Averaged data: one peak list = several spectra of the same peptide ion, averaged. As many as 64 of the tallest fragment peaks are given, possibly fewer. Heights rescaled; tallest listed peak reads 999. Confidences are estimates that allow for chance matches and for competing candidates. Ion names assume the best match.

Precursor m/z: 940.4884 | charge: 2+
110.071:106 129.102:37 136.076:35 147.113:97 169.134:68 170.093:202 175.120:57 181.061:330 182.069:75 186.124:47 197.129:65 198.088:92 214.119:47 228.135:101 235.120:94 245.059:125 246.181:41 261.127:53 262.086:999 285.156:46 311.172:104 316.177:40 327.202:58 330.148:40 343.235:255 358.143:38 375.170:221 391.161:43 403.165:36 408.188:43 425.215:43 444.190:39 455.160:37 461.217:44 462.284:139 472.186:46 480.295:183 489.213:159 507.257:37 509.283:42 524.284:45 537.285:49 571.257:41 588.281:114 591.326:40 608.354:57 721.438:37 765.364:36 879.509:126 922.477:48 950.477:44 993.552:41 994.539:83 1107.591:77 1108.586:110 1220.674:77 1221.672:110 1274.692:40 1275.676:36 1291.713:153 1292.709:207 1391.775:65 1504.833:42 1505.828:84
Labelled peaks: 262.086 -> b2, 343.235 -> y3, 375.170 -> b3, 1292.709 -> y12, 480.295 -> y4, 489.213 -> b4, 462.284 -> y4-H2O, 879.509 -> y8, 245.059 -> b2-NH3, 588.281 -> b5, 1108.586 -> y10, 1221.672 -> y11, 110.071 -> imm. H, 311.172 -> b3-CH4SO, 228.135 -> int(IN), 147.113 -> y1, 235.120 -> int(HP), 198.088 -> b2-CH4SO, 1505.828 -> y14, 994.539 -> y9, 169.134 -> int(PV-CO), 1391.775 -> y13, 197.129 -> int(PV), 327.202 -> int(INV), 608.354 -> y5, 261.127 -> int(M(+15.99)I), 214.119 -> int(NV), 186.124 -> int(NV-CO), 285.156 -> int(NVA), 472.186 -> b4-NH3, 524.284 -> b5-CH4SO, 461.217 -> a4, 425.215 -> b4-CH4SO, 246.181 -> y2, 571.257 -> b5-NH3, 591.326 -> y5-NH3, 1274.692 -> y12-H2O, 358.143 -> b3-NH3, 129.102 -> y1-H2O, 721.438 -> y6, 1275.676 -> y12-NH3
Proposed peptides:
  NM(+15.99)INVALNN(+0.98)GTLQHPVK	high, 90%
  NM(+15.99)INVALN(+0.98)NGTLQHPVK	very low, 5%
Positional isomers that this scan does not fully resolve.
PTMs: oxidation on M2 and deamidation on N9
Share of listed intensity explained: 73%
Protein match: Small ribosomal subunit protein uS5 (rpsE, P0A7W1)

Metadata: Origin (species): Escherichia coli. Peptides were fragmented with HCD.